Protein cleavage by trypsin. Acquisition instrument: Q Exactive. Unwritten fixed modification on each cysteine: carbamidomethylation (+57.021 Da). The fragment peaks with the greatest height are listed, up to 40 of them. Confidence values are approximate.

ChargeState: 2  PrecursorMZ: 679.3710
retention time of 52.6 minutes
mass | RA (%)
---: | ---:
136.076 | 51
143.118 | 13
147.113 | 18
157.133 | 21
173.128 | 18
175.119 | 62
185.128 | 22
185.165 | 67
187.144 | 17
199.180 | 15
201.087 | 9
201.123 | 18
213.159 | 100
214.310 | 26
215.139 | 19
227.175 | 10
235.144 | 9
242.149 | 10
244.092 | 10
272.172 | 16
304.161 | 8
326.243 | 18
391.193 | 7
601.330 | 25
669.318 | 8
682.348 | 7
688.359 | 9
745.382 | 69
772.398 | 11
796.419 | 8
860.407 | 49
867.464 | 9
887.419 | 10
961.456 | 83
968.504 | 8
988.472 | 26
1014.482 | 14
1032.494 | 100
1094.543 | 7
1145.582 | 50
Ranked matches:
* VLIATDGSPLSER - secure, 99%
Mods: none
Formula: C58H100N16O21
Precursor error: +1.9 ppm
Bond coverage: 10 of 12
Precursor neutral mass: 1356.727 Da
Peak labels:
175.119  y1
304.161  y2
391.193  y3
601.330  y5
688.359  y6
745.382  y7
860.407  y8
961.456  y9
1032.494  y10
1145.582  y11
213.159  b2
326.243  b3
1014.482  y10-H2O
185.165  a2
157.133  int. IA-CO
173.128  int. LS-CO
185.128  int. IA
199.180  int. LI-CO
201.123  int. LS
227.175  int. LI